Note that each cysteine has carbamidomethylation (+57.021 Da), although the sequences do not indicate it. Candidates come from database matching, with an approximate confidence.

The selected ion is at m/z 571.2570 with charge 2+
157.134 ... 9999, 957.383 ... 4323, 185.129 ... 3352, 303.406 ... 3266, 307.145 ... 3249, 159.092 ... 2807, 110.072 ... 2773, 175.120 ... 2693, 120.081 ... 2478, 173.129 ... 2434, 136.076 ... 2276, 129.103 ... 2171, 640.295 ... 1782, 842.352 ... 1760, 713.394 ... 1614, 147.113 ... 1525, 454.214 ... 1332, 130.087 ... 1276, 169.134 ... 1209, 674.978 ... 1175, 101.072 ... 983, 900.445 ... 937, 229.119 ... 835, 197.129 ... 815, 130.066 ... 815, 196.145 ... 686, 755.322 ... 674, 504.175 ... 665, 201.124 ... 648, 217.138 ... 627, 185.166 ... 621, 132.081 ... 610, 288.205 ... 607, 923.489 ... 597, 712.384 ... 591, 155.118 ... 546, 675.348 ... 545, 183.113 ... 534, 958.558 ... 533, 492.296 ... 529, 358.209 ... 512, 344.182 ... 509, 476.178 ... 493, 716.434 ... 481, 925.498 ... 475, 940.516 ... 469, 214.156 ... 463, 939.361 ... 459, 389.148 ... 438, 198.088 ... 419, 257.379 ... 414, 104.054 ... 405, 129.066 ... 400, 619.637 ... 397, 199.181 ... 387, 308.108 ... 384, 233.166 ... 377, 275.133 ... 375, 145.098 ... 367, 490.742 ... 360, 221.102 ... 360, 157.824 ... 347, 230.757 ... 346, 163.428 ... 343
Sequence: ALDSDWFCK [99%]
PTMs: only the fixed ones | Formula: C51H72N12O16S | Calculated monoisotopic mass: 1140.4910 Da | Precursor mass error: +7.4 ppm | Share of listed intensity explained: 52% | Protein: acetyl-CoA C-acyltransferase (Mtpbeta, O77466) | Residues: 383-391 | Observed mass: 1140.499 Da
Fragment matches: 120.081 is imm. F | 129.103 is y1-18 | 130.087 is y1-17 | 147.113 is y1 | 157.134 is a2 | 159.092 is imm. W | 185.129 is b2 | 201.124 is int(LD-28) | 229.119 is int(LD) | 307.145 is y2 | 308.108 is int(FC) | 389.148 is int(SDW) | 454.214 is y3 | 504.175 is int(DSDW) | 640.295 is y4 | 755.322 is y5 | 842.352 is y6 | 957.383 is y7

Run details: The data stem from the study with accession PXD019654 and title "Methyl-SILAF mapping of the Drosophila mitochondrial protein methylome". The sample analysed here came from Drosophila melanogaster. Proteolytic enzyme: trypsin. Fragmentation used: HCD.